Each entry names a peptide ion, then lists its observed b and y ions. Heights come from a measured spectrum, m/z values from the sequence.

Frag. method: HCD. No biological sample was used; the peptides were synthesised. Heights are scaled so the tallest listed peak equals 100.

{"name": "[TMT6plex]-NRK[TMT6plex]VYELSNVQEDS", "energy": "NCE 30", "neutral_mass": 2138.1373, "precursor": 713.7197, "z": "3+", "ms2": [[106.050, 10, "y1"], [221.077, 21, "y2"], [350.119, 6, "y3"], [478.178, 7, "y4"], [624.877, 9, "b6++"], [681.419, 6, "b7++"], [724.935, 12, "b8++"], [781.956, 100, "b9++"], [831.491, 75, "b10++"], [895.520, 59, "b11++"], [960.041, 24, "b12++"], [1017.555, 6, "b13++"]]}

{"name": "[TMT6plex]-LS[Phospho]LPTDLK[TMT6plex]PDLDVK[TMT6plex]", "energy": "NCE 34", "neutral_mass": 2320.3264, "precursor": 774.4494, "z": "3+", "ms2": [[343.254, 55, "b1"], [376.276, 100, "y1"], [475.344, 75, "y2"], [510.253, 15, "b2"], [590.371, 9, "y3"], [623.337, 12, "b3"], [693.442, 99, "y8++"], [703.455, 57, "y4"], [703.907, 21, "b8++"], [809.947, 18, "b10++"], [850.006, 61, "y11++"], [906.548, 30, "y12++"], [915.535, 72, "y6"], [924.002, 10, "b12++"], [936.464, 15, "b6"]]}

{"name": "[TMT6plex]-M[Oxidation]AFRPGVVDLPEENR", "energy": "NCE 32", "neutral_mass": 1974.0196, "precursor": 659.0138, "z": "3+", "ms2": [[175.119, 27, "y1"], [289.162, 91, "y2"], [322.654, 9, "y5++"], [376.210, 18, "b4++"], [418.204, 27, "y3"], [609.829, 64, "b9++"], [644.300, 45, "y5"], [666.371, 18, "b10++"], [757.384, 100, "y6"], [779.418, 18, "b12++"], [799.918, 36, "y14++"], [843.940, 18, "b13++"], [872.411, 18, "y7"], [971.479, 18, "y8"], [1224.622, 18, "y11"]]}

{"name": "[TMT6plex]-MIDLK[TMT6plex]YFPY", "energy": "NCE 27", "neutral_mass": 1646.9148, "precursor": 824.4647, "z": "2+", "ms2": [[279.134, 8, "y2"], [361.211, 4, "b1"], [426.202, 2, "y3"], [474.295, 3, "b2"], [530.335, 6, "b5++"], [589.322, 15, "b3"], [611.867, 17, "b6++"], [685.401, 100, "b7++"], [702.406, 2, "b4"], [733.928, 6, "b8++"], [946.524, 2, "y5"], [1059.608, 15, "y6"], [1174.635, 4, "y7"], [1222.727, 4, "b6"], [1287.719, 4, "y8"], [1369.795, 7, "b7"]]}

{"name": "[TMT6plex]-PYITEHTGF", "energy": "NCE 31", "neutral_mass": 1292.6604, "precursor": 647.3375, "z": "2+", "ms2": [[166.086, 7, "y1"], [223.108, 3, "y2"], [324.155, 5, "y3"], [461.214, 8, "y4"], [485.763, 48, "b6++"], [490.286, 7, "b2"], [536.287, 37, "b7++"], [564.798, 19, "b8++"], [603.370, 14, "b3"], [691.305, 2, "y6"], [704.418, 16, "b4"], [833.461, 100, "b5"], [970.520, 16, "b6"]]}

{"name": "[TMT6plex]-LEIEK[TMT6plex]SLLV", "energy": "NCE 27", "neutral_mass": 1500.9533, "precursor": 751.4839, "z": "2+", "ms2": [[231.170, 2, "y2"], [343.254, 10, "b1"], [472.297, 11, "b2"], [536.344, 9, "b5++"], [579.860, 10, "b6++"], [580.360, 4, "y8++"], [585.381, 4, "b3"], [636.402, 57, "b7++"], [692.944, 100, "b8++"], [714.424, 6, "b4"], [788.544, 6, "y5"], [917.587, 4, "y6"], [1030.671, 5, "y7"], [1159.714, 5, "y8"]]}

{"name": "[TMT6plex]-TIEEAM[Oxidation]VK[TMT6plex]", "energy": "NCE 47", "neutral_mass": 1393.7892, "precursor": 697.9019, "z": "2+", "ms2": [[331.218, 100, "b1"], [376.276, 69, "y1"], [444.302, 40, "b2"], [475.344, 31, "y2"], [573.345, 68, "b3"], [702.387, 71, "b4"], [773.424, 46, "b5"]]}

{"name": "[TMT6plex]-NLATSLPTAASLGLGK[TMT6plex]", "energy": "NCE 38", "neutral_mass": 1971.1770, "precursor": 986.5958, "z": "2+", "ms2": [[344.213, 100, "b1"], [376.276, 37, "y1"], [433.297, 75, "y2"], [457.297, 78, "b2"], [528.334, 75, "b3"], [546.381, 22, "y3"], [572.350, 1, "y10++"], [603.403, 58, "y4"], [629.382, 48, "b4"], [716.414, 70, "b5"], [803.519, 27, "y6"], [829.498, 47, "b6"], [874.556, 17, "y7"], [926.551, 1, "b7"], [945.593, 10, "y8"], [1027.599, 4, "b8"], [1046.641, 4, "y9"], [1098.636, 4, "b9"], [1143.693, 62, "y10"], [1169.673, 4, "b10"], [1256.778, 8, "y11"], [1343.810, 6, "y12"], [1369.789, 1, "b12"], [1426.810, 2, "b13"], [1444.857, 5, "y13"], [1515.894, 3, "y14"]]}